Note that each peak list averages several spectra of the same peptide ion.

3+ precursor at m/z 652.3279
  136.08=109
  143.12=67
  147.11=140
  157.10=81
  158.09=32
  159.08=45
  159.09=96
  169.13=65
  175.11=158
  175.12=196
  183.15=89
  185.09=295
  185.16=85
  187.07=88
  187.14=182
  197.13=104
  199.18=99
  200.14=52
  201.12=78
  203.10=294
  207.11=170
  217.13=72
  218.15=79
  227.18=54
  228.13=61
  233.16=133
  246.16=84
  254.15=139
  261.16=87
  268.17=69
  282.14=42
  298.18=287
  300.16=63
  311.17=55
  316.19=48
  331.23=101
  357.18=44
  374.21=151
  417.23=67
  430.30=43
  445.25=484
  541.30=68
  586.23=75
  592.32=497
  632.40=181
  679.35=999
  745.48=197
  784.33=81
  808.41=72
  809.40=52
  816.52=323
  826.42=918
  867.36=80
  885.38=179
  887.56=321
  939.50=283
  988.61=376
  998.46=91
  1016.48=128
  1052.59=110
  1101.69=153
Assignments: y1 (175.12), y2 (246.16), y3 (374.21), y4 (445.25), y5 (592.32), y6 (679.35), y7 (826.42), y8 (939.50), y9 (1052.59), b2 (187.07), b3 (300.16), b9 (1016.48), y1-NH3 (158.09), y7-H2O (808.41), b3-H2O (282.14), b7-H2O (784.33), b8-H2O (885.38), b9-H2O (998.46), a2 (159.08), int(LL-CO) (199.18), int(IN-CO) (200.14), int(LL) (227.18), int(IN) (228.13), int(LF-CO) (233.16), int(LF) (261.16), y7-H2O isotope (809.40)
Ranking:
* EGINC[+57.0215]N[+0.9840]LTLLFSFAQAR - 0.50
* EGIN[+0.9840]C[+57.0215]NLTLLFSFAQAR - 0.50
Same sequence; the site is what is uncertain.

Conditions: The sample was prepared from Escherichia coli. Ions fragmented via HCD.